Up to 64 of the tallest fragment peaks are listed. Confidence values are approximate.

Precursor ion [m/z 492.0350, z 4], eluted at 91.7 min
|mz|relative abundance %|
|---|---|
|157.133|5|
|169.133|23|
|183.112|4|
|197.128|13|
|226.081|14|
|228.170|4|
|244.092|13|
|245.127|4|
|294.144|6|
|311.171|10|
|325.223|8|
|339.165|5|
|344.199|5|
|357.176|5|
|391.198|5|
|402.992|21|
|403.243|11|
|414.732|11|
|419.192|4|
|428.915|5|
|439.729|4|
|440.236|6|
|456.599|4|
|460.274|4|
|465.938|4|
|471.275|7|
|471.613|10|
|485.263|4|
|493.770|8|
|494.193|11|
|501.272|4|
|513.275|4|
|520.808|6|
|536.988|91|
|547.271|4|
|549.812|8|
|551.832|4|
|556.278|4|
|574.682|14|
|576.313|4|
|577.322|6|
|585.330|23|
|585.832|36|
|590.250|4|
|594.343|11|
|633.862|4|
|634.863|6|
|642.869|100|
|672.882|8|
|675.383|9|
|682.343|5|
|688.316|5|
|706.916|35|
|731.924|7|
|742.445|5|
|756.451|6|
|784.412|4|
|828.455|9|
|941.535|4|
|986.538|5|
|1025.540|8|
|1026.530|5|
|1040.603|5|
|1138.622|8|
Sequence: ENLPVKPFVLPRDEAIK (prob. 99%)
Calculated monoisotopic mass: 1964.1095 Da
Cleavages seen: 10 of 16
Identified fragments: internal PV-CO at 169.13 | internal PV at 197.13 | b2-H2O at 226.08 | internal VK at 228.17 | b2 at 244.09 | internal PF at 245.13 | internal PVK at 325.22 | b3-H2O at 339.17 | internal PFV at 344.20 | b3 at 357.18 | y14^4+ at 402.99 | y14^4+ 13C at 403.24 | y7^2+ at 414.73 | y11^3+ at 428.92 | y4 at 460.27 | y8^2+ at 471.28 | y12^3+ at 471.61 | y9^2+ at 520.81 | y14^3+ at 536.99 | y15^3+ at 574.68 | y10-H2O^2+ at 585.33 | y10-NH3^2+ at 585.83 | y10^2+ at 594.34 | y11-H2O^2+ at 633.86 | y11^2+ at 642.87 | y12^2+ at 706.92 | y13^2+ at 756.45 | y7 at 828.46 | y8 at 941.54 | y9 at 1040.60

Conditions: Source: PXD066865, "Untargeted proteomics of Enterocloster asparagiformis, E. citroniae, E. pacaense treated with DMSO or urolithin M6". Sample details: material: cell lysate; treatment: vehicle (DMSO); time: 4 h. Proteolysis was carried out with trypsin. MS/MS acquired on Orbitrap Fusion.